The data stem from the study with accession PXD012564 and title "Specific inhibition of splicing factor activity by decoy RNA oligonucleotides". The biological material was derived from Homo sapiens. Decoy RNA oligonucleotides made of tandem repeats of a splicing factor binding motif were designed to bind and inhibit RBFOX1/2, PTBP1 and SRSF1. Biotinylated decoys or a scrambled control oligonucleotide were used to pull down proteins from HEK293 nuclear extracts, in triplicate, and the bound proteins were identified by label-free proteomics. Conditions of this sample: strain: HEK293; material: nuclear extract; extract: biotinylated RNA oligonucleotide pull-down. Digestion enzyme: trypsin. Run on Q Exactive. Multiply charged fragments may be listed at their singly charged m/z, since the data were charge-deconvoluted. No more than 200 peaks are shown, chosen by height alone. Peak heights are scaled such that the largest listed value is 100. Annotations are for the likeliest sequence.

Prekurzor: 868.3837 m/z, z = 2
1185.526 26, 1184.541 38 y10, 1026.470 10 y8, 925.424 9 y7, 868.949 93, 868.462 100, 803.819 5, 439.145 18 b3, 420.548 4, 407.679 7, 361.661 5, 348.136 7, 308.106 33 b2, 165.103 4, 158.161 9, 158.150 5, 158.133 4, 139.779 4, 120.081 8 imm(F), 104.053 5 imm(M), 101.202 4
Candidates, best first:
* FC(+57.02)MISATFC(+57.02)DSQLR	strong, 90%
Modified residues: carbamidomethylation on C2 and carbamidomethylation on C9; Molecular formula: C73H114N20O23S3; Error: +0.0 ppm; Explained intensity: 30%; Cleavages seen: 5 of 13; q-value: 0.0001; From protein: Condensin complex subunit 1 (NCAPD2, Q15021); Position in protein: 1044-1057; Taxon: Homo sapiens